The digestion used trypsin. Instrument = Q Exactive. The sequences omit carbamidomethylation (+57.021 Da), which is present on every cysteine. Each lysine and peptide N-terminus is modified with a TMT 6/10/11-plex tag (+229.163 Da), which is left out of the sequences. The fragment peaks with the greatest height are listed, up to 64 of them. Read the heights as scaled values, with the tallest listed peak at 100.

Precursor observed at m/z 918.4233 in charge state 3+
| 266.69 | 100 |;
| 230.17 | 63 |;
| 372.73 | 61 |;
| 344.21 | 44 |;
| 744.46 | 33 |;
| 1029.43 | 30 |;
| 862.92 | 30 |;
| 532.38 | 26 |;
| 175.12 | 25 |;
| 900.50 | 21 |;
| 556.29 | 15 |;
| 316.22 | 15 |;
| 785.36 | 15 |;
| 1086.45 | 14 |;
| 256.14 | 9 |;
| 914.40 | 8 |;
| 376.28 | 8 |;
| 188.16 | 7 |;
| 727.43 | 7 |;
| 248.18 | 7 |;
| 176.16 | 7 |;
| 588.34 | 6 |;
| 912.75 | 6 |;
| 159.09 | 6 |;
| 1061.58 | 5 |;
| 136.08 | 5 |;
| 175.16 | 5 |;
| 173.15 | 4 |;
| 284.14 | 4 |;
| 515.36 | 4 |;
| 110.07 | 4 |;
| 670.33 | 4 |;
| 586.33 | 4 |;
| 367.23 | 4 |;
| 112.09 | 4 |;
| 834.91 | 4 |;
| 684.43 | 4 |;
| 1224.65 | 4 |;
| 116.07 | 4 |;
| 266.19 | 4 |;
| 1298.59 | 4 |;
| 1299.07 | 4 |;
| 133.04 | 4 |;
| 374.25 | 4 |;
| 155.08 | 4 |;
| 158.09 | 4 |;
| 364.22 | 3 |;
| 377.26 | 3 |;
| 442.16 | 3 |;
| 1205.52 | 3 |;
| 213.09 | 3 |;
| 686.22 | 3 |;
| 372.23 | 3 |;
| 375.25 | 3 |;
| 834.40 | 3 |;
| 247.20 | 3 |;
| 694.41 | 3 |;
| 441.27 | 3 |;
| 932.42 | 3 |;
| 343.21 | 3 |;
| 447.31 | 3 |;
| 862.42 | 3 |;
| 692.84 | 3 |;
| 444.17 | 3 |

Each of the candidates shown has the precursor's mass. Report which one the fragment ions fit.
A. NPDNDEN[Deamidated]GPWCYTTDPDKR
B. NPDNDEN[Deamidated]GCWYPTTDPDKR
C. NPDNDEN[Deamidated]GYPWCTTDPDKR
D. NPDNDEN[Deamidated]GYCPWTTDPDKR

The answer is A. Matched b and y ions by option: 19 for A, 17 for B, 17 for C and 17 for D.

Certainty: 0.99
Ions assigned:
112.09 → imm. R-NH3
133.04 → imm. C(cam)
136.08 → imm. Y
155.08 → GP internal
158.09 → y1-NH3
159.09 → imm. W
175.12 → y1
213.09 → PD internal
230.17 → whole tag
256.14 → PW-CO internal
266.69 → y2++
284.14 → PW internal
316.22 → a1
344.21 → b1
364.22 → y4-NH3++
372.73 → y4++
441.27 → b2
442.16 → PDND internal
444.17 → PWC internal
515.36 → y2-NH3
532.38 → y2
556.29 → b3
670.33 → b4
686.22 → PDNDEN[Deamidated] internal
692.84 → y9++
727.43 → y4-NH3
744.46 → y4
785.36 → b5
834.40 → y11++
834.91 → y11++ iso1
862.92 → y12++
912.75 → p-NH3+++
914.40 → b6
1029.43 → b7
1061.58 → y7
1086.45 → b8
1205.52 → y18++
1224.65 → y8